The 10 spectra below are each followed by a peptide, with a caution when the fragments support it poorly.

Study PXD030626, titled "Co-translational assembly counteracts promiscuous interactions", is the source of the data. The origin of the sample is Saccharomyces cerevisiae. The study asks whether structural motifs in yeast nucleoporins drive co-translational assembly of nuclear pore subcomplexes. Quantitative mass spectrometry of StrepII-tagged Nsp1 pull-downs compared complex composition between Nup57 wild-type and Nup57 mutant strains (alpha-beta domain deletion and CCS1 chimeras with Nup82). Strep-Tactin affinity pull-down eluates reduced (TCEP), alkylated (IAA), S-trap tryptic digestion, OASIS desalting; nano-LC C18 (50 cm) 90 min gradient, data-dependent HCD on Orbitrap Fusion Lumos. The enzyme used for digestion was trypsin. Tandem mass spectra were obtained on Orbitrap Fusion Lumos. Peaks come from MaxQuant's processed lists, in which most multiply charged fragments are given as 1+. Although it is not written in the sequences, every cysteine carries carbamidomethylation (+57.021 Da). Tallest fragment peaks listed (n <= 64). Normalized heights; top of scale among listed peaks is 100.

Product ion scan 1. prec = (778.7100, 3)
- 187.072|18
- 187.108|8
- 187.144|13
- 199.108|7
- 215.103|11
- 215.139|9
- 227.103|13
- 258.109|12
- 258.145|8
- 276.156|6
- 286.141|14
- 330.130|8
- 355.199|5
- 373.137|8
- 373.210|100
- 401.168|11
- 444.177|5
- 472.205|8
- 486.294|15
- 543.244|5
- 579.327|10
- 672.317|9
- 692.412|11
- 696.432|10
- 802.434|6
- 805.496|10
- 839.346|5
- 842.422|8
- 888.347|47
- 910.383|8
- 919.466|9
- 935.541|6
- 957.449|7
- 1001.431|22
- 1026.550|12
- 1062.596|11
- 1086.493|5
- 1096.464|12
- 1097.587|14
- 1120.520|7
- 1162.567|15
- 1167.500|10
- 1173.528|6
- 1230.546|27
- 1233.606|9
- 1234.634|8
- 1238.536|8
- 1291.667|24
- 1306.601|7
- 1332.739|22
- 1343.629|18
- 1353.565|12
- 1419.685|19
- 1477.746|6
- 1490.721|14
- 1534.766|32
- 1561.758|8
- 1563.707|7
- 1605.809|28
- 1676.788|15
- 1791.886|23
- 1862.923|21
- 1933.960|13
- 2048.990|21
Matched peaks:
187.072  b2
187.108  y3++
199.108  int. PE-CO
215.103  int. DV
227.103  int. PE
258.109  int. DAA
258.145  a3
276.156  y2
286.141  b3
330.130  int. DVD
355.199  y3-H2O
373.210  y3
401.168  b4
472.205  b5
486.294  y4
543.244  b6
696.432  y6
1026.550  y9
1097.587  y10
1291.667  y12
1477.746  y13
1534.766  y14
1605.809  y15
1791.886  y16
1862.923  y17
1933.960  y18
2048.990  y19
Top candidate: ADVDAAWAGWGHASENPLLPEK, moderate, 75%; alternatively something else, very weak, 25%

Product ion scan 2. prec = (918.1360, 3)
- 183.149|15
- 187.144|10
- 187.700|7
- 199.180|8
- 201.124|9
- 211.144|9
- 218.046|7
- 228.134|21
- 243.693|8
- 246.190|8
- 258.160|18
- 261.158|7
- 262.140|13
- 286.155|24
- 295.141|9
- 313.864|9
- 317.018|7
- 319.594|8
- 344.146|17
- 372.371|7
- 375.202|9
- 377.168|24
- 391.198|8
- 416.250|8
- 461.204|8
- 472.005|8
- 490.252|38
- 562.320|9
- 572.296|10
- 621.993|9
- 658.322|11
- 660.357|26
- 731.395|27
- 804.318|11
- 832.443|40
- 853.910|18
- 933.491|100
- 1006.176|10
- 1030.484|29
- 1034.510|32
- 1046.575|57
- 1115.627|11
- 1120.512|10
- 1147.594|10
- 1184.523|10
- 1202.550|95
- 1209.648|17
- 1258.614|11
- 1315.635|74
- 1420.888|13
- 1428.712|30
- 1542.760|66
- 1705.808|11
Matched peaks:
201.124  int. LS
228.134  int. LN
258.160  a2
262.140  y2
286.155  b2
344.146  int. IDD
377.168  y3
391.198  int. LNY
490.252  y4
658.322  b11++
660.357  y6
731.395  y7
832.443  y8
933.491  y9
1046.575  y10
1202.550  b10
1209.648  y11
1315.635  b11
1428.712  b12
1542.760  b13
Top candidate: VWLSFTHDTDILNYLTTAGIIDDK selected as M+1, very strong, 99%
Source protein: Constitutive acid phosphatase (PHO3, P24031)

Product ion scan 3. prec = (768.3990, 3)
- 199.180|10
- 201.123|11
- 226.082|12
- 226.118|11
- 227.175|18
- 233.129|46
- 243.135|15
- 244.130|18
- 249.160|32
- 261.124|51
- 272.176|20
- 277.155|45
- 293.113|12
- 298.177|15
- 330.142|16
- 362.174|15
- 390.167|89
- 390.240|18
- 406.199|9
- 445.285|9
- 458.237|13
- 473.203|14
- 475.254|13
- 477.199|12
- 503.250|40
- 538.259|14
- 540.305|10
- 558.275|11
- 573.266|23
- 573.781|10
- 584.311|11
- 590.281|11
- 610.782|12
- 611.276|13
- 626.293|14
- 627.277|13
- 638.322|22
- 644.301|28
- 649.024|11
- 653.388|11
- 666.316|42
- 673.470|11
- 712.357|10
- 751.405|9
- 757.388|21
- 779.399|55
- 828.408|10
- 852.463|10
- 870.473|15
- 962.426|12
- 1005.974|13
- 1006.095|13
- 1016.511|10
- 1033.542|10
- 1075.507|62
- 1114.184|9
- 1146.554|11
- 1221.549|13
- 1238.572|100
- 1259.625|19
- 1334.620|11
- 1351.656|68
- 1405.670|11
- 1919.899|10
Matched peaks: nothing assigned
Top candidate: unidentified

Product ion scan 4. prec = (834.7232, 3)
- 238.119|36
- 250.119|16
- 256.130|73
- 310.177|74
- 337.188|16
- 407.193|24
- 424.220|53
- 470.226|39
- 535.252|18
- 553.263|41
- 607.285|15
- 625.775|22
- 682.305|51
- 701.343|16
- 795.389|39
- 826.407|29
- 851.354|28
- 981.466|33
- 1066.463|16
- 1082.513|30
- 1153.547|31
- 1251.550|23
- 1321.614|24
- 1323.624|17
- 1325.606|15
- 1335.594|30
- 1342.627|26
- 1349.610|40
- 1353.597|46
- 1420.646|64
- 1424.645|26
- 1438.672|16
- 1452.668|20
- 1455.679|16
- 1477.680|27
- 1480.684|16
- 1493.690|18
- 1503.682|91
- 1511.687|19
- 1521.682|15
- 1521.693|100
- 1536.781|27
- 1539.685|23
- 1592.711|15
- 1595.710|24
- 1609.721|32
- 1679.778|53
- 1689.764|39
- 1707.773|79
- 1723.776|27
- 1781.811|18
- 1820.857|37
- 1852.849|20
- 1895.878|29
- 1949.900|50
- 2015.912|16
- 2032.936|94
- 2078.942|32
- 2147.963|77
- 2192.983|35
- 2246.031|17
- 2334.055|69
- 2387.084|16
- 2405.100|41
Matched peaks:
238.119  b3-H2O
256.130  b3
310.177  y2
337.188  b4-H2O
407.193  y3-NH3
424.220  y3
470.226  b5
535.252  y4-H2O
553.263  y4
607.285  b6
625.775  b11++
682.305  y5
795.389  y6
826.407  y13++
851.354  b8
981.466  y7
1082.513  y8
1153.547  y9
1321.614  a12
1349.610  b12
1420.646  b13
1493.690  a14
1503.682  b14-H2O
1521.693  b14
1536.781  y12
1679.778  a15
1689.764  b15-H2O
1707.773  b15
1820.857  b16
1895.878  y15
1949.900  b17
2015.912  y16-NH3
2032.936  y16
2078.942  b18
2147.963  y17
2192.983  b19
2334.055  y19
2387.084  y20-H2O
2405.100  y20
Top candidate: PASVDHEDDRQVATWIEENYK, very strong, 99%
Source protein: Acetyl-CoA carboxylase (ACC1, Q00955)

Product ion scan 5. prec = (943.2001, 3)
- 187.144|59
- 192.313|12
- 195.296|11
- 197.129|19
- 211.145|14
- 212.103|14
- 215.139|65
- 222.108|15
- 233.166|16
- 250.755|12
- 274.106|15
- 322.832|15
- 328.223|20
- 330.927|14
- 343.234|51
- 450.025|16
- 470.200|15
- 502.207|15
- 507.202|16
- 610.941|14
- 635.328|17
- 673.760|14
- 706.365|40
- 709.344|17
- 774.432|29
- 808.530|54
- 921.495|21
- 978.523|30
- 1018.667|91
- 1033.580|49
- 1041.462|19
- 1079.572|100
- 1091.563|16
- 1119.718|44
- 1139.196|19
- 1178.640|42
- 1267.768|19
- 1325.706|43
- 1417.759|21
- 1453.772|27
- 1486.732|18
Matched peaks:
187.144  a2
197.129  b2-H2O
211.145  int. LP
215.139  b2
328.223  b3
343.234  y3
808.530  y8
1018.667  y10
1033.580  b12
1119.718  y11
1417.759  b16
Top candidate: TIIAGAGGAAHLPGMVAAM(ox)TPLPVIGVPVK selected as M+2, strong, 85%; alternatively TIIAGAGGAAHLPGM(ox)VAAMTPLPVIGVPVK selected as M+2, very weak, 5%
These differ only in where the modification sits.
Source protein: Phosphoribosylaminoimidazole carboxylase (ADE2, P21264)

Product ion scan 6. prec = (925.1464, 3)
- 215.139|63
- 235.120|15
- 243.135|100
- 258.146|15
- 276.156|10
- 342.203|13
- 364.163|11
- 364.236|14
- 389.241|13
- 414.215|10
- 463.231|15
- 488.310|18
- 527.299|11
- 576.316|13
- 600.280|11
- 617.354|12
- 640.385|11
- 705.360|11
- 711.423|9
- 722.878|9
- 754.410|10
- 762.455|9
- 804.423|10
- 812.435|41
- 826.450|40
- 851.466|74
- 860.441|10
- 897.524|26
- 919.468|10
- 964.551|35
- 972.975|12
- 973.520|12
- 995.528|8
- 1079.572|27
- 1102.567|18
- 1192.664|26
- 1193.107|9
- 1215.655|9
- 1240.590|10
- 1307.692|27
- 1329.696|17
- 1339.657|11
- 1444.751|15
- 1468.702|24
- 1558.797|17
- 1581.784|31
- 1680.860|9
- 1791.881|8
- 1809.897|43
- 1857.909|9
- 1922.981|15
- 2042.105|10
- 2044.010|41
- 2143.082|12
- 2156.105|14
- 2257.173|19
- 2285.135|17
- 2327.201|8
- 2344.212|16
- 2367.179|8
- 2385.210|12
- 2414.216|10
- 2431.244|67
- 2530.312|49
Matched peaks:
215.139  a2
235.120  int. PH
243.135  b2
258.146  y2-H2O
276.156  y2
342.203  b3
364.163  int. PHE
389.241  y3
463.231  int. DLPH
488.310  y4
576.316  int. PHEVI
617.354  y5
705.360  int. PHEVIE
722.878  y12++
754.410  y6
851.466  y7
860.441  b8
919.468  precursor-NH3+++
964.551  y8
973.520  b9
1079.572  y9
1102.567  b10
1192.664  y10
1193.107  b21++
1215.655  b11
1307.692  y11
1329.696  b12
1444.751  y12
1558.797  y13
1581.784  b14
1791.881  b16-H2O
1809.897  b16
1922.981  b17
2042.105  y17
2327.201  y20-H2O
2367.179  b21-H2O
2385.210  b21
2414.216  y21-H2O
Top candidate: LEVSSTDKLEINHDLDLPHEVIEK, very strong, 99%
Source protein: tRNA-aminoacylation cofactor ARC1 (ARC1, P46672)

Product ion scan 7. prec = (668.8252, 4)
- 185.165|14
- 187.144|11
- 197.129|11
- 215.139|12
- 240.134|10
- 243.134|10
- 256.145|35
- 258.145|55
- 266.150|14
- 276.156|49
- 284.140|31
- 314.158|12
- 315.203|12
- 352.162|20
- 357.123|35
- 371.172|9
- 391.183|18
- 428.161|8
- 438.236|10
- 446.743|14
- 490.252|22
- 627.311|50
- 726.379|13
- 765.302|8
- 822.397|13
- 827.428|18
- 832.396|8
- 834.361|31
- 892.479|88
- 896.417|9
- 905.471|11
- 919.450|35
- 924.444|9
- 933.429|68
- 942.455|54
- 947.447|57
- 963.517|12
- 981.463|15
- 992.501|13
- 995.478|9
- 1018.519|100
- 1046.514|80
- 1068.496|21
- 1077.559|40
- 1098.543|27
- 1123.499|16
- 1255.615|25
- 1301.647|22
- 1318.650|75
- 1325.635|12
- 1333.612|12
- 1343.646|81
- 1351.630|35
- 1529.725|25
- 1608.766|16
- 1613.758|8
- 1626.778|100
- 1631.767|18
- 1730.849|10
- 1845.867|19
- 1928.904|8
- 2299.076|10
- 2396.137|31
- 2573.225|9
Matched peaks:
438.236  y8-NH3++
446.743  y8++
892.479  y8
963.517  y9
1077.559  y10
1318.650  y12-H2O
Top candidate: QVSYQDGLNMAKQMNAPFLETSAK selected as M+1, very weak, 30%; alternatively QVSYQDGLN(deam)MAKQMNAPFLETSAK, very weak, 10%; alternatively Q(deam)VSYQDGLNMAKQMNAPFLETSAK, very weak, 10%; alternatively something else, weak, 50%
Either deamidation, or the instrument picked a heavier isotope.

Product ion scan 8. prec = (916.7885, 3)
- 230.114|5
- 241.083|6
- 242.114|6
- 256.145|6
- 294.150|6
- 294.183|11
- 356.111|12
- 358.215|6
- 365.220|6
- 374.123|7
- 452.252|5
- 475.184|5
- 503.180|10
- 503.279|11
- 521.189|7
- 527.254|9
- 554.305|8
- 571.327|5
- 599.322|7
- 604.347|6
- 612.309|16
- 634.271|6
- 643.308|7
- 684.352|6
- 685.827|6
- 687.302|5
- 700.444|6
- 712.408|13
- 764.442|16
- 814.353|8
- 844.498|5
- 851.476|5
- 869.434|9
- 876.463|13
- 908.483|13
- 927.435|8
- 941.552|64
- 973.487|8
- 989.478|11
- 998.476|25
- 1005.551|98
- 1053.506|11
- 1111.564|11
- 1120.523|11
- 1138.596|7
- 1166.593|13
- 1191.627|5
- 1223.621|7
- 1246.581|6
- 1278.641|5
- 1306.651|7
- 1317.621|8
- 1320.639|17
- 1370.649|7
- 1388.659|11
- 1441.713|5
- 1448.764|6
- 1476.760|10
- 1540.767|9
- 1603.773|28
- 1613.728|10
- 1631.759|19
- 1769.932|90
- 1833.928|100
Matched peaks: nothing assigned
Top candidate: unidentified

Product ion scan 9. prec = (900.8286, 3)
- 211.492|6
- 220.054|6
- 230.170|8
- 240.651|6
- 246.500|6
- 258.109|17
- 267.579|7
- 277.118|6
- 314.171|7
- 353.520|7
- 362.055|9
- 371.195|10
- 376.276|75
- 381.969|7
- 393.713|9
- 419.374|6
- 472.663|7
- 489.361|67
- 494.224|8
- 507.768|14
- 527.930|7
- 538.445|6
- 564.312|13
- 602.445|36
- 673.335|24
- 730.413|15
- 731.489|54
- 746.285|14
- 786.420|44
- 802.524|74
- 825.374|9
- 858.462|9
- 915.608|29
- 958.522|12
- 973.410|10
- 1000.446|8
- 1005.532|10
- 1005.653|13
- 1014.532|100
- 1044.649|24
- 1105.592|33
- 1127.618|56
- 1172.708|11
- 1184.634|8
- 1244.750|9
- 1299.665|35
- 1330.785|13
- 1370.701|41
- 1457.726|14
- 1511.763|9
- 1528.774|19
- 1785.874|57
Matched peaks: nothing assigned
Top candidate: no confident match

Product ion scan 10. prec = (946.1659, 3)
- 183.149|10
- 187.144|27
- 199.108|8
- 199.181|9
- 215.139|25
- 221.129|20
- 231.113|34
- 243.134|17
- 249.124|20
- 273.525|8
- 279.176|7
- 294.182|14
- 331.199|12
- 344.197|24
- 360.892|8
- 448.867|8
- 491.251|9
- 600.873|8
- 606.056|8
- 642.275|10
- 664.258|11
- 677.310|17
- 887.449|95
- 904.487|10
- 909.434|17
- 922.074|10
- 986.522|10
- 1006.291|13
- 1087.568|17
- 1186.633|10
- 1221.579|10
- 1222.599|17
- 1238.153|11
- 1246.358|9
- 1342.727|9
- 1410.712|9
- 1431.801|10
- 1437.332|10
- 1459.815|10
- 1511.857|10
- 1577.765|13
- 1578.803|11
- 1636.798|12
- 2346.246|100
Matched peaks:
187.144  int. TL-CO
199.108  int. PT
215.139  int. TL
221.129  a2
231.113  b2-H2O
243.134  int. LE
249.124  b2
344.197  b3-H2O
491.251  b4
642.275  int. PINSDD
677.310  y6
887.449  y8
986.522  y9
1087.568  y10
1186.633  y11
1238.153  y23++
1636.798  y15
2346.246  y22
Top candidate: FTLEPTLIATLAELDVTVPINSDDVK with a sodium ion in place of a proton (+21.982 Da); the site is not settled, weak, 40%; alternatively something else, weak, 60%